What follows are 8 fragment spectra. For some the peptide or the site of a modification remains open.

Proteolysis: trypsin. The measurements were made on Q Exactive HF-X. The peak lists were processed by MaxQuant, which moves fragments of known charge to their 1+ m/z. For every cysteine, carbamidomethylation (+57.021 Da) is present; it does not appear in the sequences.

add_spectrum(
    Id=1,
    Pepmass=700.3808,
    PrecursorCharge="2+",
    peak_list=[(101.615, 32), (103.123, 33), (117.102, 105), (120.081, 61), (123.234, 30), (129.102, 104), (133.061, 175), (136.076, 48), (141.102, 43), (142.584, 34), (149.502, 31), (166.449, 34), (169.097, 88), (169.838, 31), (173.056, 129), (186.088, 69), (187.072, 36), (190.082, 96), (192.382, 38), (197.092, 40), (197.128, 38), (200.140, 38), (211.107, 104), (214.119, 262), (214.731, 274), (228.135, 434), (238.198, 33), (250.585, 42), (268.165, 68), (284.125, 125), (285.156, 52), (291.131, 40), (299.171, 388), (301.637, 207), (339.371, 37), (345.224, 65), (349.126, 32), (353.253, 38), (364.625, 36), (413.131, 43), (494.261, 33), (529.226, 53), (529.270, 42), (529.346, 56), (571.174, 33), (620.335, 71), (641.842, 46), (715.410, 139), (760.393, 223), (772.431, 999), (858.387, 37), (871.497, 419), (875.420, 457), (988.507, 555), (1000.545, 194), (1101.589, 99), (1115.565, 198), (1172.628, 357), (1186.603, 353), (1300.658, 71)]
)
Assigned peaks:
mz,ion
760.39,y_7
875.42,y_8 +N[+0.9840]
988.51,y_9 +I
1101.59,y_10 +I
1172.63,y_11 +A
228.14,b_2 +VQ
299.17,b_3 +A
858.39,y_8-NH3
641.84,y_12-H2O^2+
211.11,b_2-NH3
200.14,a_2
Possible peptides:
#1 VQAIIN[+0.9840]ALQESGR	very likely, 85%

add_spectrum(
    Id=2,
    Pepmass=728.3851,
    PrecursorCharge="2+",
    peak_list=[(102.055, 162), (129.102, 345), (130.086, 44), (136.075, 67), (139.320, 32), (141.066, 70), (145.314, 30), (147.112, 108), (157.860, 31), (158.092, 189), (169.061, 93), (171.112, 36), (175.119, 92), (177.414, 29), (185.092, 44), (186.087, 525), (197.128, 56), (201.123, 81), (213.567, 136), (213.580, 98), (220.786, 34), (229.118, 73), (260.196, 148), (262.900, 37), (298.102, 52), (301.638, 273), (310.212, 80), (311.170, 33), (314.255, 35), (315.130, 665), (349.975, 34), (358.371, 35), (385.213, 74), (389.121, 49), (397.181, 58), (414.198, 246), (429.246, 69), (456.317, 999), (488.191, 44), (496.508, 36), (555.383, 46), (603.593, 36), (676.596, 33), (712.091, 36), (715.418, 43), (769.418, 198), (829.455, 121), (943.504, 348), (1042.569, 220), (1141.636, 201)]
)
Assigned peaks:
mz,ion
147.11,y_1 +K
260.20,y_2 +L
456.32,y_4 +PV
555.38,y_5 +V
715.42,y_6 +C
829.46,y_7 +N
943.50,y_8 +N
1042.57,y_9 +V
1141.64,y_10 +V
186.09,b_2 +NA
315.13,b_3 +E
414.20,b_4 +V
129.10,y_1-H2O
130.09,y_1-NH3
169.06,b_2-NH3
298.10,b_3-NH3
158.09,a_2
197.13,internal-VP
201.12,internal-EV-CO
229.12,internal-EV
310.21,internal-PVL
389.12,internal-NNC
488.19,internal-VNNC
102.06,immonium E
Possible peptides:
#1 NAEVVNNCVPVLK	near certain, 99%

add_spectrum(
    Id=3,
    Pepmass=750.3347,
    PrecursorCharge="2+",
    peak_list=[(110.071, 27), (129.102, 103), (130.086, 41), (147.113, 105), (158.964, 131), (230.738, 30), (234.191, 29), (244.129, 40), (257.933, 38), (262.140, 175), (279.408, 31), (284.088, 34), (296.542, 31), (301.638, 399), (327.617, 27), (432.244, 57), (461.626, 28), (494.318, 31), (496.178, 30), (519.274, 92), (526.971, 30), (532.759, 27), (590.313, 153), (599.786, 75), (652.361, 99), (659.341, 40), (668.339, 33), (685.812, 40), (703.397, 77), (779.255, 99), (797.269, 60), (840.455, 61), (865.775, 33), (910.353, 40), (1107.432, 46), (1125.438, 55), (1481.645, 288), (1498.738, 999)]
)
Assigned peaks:
mz,ion
147.11,y_1 +K
262.14,y_2 +D
432.24,y_4 +GI
519.27,y_5 +S
590.31,y_6 +A
703.40,y_7 +I
840.46,y_8 +H
599.79,y_11^2+ +DQN[+0.9840]
685.81,y_13^2+ +GD
797.27,b_7
910.35,b_8 +I
1125.44,b_11 +ASG
129.10,y_1-H2O
130.09,y_1-NH3
244.13,y_2-H2O
284.09,b_3-H2O
779.26,b_7-H2O
1107.43,b_11-H2O
496.18,internal-DQN[+0.9840]H
110.07,immonium H
Possible peptides:
#1 EGDDQN[+0.9840]HIASGIDK	likely, 75%
#2 EGDDQ[+0.9840]NHIASGIDK	long shot, 20%
The site of the modification is ambiguous.

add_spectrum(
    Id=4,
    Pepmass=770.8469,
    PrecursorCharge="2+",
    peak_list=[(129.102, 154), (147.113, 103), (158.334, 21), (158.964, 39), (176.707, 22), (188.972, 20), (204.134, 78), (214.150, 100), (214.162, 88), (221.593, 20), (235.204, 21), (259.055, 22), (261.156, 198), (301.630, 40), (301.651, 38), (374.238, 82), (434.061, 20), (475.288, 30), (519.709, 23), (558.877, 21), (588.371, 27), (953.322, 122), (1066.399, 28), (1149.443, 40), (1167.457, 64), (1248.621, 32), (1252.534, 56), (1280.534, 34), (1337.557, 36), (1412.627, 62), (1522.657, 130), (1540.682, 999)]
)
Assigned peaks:
mz,ion
147.11,y_1 +K
204.13,y_2 +G
261.16,y_3 +G
374.24,y_4 +L
475.29,y_5 +T
588.37,y_6 +L
1412.63,y_14
953.32,b_10
1066.40,b_11 +L
1167.46,b_12 +T
1280.53,b_13 +L
1337.56,b_14 +G
129.10,y_1-H2O
1149.44,b_12-H2O
1252.53,a_13
1540.68,precursor
Possible peptides:
#1 AGGGTNNEDDLTLGGK + a sodium ion in place of a proton (+21.982 Da) (site open)	toss-up, 40%

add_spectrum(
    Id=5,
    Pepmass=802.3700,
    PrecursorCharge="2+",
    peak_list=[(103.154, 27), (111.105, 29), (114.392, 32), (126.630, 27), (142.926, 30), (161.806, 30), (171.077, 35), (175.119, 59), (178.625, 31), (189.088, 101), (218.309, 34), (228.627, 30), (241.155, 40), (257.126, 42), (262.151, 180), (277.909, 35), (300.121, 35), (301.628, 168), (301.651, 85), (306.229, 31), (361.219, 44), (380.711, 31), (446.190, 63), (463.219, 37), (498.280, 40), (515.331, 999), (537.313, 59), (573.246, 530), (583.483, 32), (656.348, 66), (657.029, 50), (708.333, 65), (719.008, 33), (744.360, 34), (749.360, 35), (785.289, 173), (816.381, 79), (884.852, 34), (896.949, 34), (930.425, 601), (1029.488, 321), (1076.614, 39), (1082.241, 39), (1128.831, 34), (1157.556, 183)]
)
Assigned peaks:
mz,ion
175.12,y_1 +R
262.15,y_2 +S
361.22,y_3 +V
498.28,y_4 +H
656.35,y_6 +GT
816.38,y_7 +C
930.43,y_8 +N
1029.49,y_9 +V
1157.56,y_10 +Q
189.09,b_2 +TS
446.19,b_4 +EQ
171.08,b_2-H2O
300.12,b_3-H2O
Possible peptides:
#1 TSEQQVNCGTHVSR at M+1	near certain, 99%

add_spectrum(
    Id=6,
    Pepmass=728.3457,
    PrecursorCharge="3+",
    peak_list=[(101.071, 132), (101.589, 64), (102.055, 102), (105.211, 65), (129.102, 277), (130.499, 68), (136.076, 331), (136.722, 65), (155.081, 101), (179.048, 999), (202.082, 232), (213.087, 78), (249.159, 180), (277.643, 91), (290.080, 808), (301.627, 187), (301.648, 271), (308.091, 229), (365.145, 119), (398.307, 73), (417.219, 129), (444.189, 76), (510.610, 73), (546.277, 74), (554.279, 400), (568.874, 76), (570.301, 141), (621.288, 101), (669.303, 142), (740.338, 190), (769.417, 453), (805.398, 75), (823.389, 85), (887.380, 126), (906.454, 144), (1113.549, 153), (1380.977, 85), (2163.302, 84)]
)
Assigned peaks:
mz,ion
417.22,y_5
554.28,y_6 +H
277.64,y_6^2+
669.30,y_7 +N[+0.9840]
740.34,y_8 +A
887.38,y_9 +M[+15.9949]
444.19,y_9^2+
1113.55,y_11 +LI
202.08,b_2 +SN
365.15,b_3 +Y
102.06,immonium E
136.08,immonium Y
Possible peptides:
#1 SNYEADKYVLIM[+15.9949]AN[+0.9840]HGGGAR	very likely, 90%

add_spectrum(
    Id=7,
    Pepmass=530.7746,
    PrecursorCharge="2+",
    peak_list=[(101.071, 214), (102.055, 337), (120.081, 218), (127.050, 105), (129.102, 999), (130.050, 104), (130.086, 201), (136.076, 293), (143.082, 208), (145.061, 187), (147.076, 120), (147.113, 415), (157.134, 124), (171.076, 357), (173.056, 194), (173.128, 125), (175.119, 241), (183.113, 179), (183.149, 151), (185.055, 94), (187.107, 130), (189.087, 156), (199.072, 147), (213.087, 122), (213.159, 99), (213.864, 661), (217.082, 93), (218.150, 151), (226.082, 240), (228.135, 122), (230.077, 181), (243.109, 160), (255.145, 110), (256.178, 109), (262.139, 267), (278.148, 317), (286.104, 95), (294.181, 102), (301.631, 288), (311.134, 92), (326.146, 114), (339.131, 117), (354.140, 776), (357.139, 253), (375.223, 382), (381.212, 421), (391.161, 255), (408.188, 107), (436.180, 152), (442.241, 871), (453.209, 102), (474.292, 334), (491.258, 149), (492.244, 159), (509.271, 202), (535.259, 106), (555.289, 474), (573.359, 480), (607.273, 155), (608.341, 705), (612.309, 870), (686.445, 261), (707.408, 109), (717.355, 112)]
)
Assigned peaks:
mz,ion
147.11,y_1 +K
218.15,y_2 +A
381.21,y_3 +Y
509.27,y_4 +Q
608.34,y_5 +V
707.41,y_6 +V
243.11,b_2 +QN
354.14,b_3 +Q[-17.0265]
453.21,b_4 +V
129.10,y_1-H2O
130.09,y_1-NH3
491.26,y_4-H2O
492.24,y_4-NH3
226.08,b_2-NH3
436.18,b_4-NH3
101.07,a_1
326.15,a_3
136.08,immonium Y
Possible peptides:
#1 QNQ[-17.0265]VVQYAK	likely, 70%

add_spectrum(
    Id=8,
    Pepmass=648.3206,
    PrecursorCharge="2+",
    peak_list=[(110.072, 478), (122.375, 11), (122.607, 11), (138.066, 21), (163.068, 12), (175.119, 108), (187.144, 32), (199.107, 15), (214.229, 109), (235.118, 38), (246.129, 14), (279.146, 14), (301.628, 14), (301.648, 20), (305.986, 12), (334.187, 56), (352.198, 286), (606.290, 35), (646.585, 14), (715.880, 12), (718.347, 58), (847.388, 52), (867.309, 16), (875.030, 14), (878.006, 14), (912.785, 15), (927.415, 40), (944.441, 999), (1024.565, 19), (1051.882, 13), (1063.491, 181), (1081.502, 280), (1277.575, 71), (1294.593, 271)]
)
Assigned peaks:
mz,ion
175.12,y_1 +R
718.35,y_6
847.39,y_7 +E
944.44,y_8 +P
1081.50,y_9 +H
352.20,b_3 +TLH
927.42,y_8-NH3
1063.49,y_9-H2O
334.19,b_3-H2O
187.14,a_2
235.12,internal-HP
110.07,immonium H
Possible peptides:
#1 TLHPESNINDR	near certain, 99%